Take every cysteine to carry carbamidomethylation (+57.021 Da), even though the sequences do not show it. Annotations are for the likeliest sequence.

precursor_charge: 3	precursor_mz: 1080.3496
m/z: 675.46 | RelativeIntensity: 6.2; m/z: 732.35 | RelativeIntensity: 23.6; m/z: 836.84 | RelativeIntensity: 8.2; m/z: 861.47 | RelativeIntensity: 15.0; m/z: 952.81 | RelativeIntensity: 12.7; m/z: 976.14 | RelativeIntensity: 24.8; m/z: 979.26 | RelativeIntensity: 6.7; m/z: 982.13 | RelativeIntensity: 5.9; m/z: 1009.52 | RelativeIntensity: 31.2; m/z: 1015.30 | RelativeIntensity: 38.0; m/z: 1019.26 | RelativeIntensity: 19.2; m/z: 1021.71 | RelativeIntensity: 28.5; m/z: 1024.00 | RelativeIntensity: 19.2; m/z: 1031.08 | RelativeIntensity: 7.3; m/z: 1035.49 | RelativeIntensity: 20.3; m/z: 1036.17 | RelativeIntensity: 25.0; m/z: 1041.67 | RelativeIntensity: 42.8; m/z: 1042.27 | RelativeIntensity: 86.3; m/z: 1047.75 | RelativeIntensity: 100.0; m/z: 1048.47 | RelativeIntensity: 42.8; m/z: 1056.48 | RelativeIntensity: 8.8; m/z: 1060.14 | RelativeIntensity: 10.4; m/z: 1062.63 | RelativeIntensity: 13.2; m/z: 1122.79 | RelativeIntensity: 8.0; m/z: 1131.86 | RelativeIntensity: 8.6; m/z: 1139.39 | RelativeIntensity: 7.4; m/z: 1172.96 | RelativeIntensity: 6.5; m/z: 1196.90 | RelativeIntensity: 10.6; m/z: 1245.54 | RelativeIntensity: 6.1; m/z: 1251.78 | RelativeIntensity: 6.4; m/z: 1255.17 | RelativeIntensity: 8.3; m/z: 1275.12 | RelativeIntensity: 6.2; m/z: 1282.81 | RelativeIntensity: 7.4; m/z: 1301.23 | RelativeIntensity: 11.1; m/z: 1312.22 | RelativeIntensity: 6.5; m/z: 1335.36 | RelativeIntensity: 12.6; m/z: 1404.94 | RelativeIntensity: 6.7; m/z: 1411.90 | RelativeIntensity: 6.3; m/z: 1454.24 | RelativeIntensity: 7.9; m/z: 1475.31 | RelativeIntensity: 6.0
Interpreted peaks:
675.46  y(5)+
732.35  y(6)+
976.14  y(8)+
1335.36  y(11)+
982.13  y(16)++
952.81  b(15)++
1282.81  b(21)++
1245.54  b(20)-H2O++
1015.30  a(8)+
861.47  y(7)+ or y(21)-H3PO4+++
1019.26  b(17)-H3PO4++ or y(25)-NH3+++
1047.75  p-H3PO4+++
Rank 1: S[+79.9663]SGTFCYCHPDS[+79.9663]ETDDDEDEGDEQQR 20%; SS[+79.9663]GTFCYCHPDS[+79.9663]ETDDDEDEGDEQQR 15%; S[+79.9663]S[+79.9663]GTFCYCHPDSETDDDEDEGDEQQR 10%; SSGT[+79.9663]FCYCHPDS[+79.9663]ETDDDEDEGDEQQR 5%
Too few site-determining ions to place the modification firmly.
Neutral mass: 3238.027 Da

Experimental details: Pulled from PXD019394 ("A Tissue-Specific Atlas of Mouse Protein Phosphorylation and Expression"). The sample material stems from Mus musculus. Sample details: run type: fraction series; material: testis; extract: phosphopeptides, SCX-IMAC enrichment; fraction: 10. Enzyme used for proteolysis: trypsin. The spectra come from LTQ Orbitrap, and fragmentation was by CID. Fragment masses are of low resolution, good to about 0.5 m/z.